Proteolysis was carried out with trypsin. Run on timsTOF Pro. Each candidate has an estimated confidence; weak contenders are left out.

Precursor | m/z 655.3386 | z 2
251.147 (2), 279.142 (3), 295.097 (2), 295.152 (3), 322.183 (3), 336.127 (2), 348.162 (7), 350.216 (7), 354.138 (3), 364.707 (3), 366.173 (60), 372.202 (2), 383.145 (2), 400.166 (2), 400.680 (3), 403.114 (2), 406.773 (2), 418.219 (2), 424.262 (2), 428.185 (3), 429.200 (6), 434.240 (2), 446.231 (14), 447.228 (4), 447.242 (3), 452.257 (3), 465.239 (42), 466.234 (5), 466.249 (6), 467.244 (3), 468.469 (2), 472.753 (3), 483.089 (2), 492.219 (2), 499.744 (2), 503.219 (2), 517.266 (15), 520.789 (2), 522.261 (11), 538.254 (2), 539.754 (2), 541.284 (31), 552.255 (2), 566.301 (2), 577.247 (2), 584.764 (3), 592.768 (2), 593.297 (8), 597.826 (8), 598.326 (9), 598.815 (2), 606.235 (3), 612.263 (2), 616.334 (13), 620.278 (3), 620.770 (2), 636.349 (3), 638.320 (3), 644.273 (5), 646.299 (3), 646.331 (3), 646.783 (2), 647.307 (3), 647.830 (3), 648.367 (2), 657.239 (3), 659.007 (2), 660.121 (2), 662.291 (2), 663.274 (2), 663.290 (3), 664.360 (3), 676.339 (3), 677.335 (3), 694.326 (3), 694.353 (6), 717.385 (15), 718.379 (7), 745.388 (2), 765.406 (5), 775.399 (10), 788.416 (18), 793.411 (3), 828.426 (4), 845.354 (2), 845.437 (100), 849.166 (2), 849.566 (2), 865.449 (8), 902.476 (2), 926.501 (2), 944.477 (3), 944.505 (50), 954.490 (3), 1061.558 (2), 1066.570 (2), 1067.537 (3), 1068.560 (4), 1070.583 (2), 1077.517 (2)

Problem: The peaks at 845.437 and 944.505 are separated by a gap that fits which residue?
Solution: The gap comes to 99.068. The residue that fits is valine (V), residue mass 99.068.

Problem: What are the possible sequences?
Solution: DLHVGATVAPSSR
Probability correct: 99%

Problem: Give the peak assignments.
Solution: y(4) (446.23); y(5) (517.27); y(6) (616.33); y(7) (717.39); y(8) (788.42); y(9) (845.44); y(10) (944.51); y(10)^2+ (472.75); y(11)^2+ (541.28); y(12)^2+ (597.83); b(3) (366.17); b(4) (465.24); b(5) (522.26); b(6) (593.30); b(8) (793.41); y(4)-17 (429.20); y(6)-18 (598.33); y(10)-18 (926.50); b(3)-18 (348.16); b(4)-18 (447.23); b(7)-18 (676.34); b(8)-18 (775.40); prec-18^2+ (646.33); internal LH (251.15); internal LHV (350.22)

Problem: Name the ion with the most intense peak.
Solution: m/z 845.437 is y(9): the last 9 residues (GATVAPSSR), charge 1+.

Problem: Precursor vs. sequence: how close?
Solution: Using the theoretical m/z of 655.3466, one obtains an error of -12.2 ppm.

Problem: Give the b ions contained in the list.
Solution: b3, b4, b5, b6 and b8.